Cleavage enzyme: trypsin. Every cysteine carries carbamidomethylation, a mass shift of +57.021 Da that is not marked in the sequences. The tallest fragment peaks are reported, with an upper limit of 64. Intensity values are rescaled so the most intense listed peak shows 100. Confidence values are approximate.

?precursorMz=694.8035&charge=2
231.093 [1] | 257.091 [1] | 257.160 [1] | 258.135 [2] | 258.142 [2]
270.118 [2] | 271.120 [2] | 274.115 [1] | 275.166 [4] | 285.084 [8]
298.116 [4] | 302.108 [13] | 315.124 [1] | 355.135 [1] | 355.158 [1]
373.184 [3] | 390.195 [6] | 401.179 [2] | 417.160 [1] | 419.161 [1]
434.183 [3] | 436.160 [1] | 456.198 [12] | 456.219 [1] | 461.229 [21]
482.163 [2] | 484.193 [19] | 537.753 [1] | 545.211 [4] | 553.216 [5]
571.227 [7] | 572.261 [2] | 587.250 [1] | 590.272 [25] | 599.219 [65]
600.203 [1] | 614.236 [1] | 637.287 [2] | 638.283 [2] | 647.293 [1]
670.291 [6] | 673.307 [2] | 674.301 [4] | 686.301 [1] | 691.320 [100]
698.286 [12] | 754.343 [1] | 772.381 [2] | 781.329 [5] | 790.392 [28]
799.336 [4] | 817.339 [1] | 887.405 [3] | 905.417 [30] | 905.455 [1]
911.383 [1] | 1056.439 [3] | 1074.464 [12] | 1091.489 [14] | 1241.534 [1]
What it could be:
#1 [-17.0265]-QWWDVTEADQK 0.99
Chemical formula: C63H85N15O21
Monoisotopic mass: 1387.6044 Da
Cleavages seen: 8 of 10
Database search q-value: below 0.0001
Precursor neutral mass: 1387.592 Da
What each peak is:
| m/z | ion |
|---|---|
| 257.16 | y2-H2O |
| 258.14 | y2-NH3 |
| 270.12 | a2 |
| 274.12 | internal WD-CO |
| 275.17 | y2 |
| 298.12 | b2 |
| 302.11 | internal WD |
| 390.20 | y3 |
| 401.18 | internal WDV |
| 417.16 | internal TEAD |
| 456.20 | a3 |
| 461.23 | y4 |
| 484.19 | b3 |
| 571.23 | a4 |
| 572.26 | y5-H2O |
| 590.27 | y5 |
| 599.22 | b4 |
| 670.29 | a5 |
| 673.31 | y6-H2O |
| 691.32 | y6 |
| 698.29 | b5 |
| 772.38 | y7-H2O |
| 781.33 | b6-H2O |
| 790.39 | y7 |
| 799.34 | b6 |
| 887.41 | y8-H2O |
| 905.42 | y8 |
| 1074.46 | y9-NH3 |
| 1091.49 | y9 |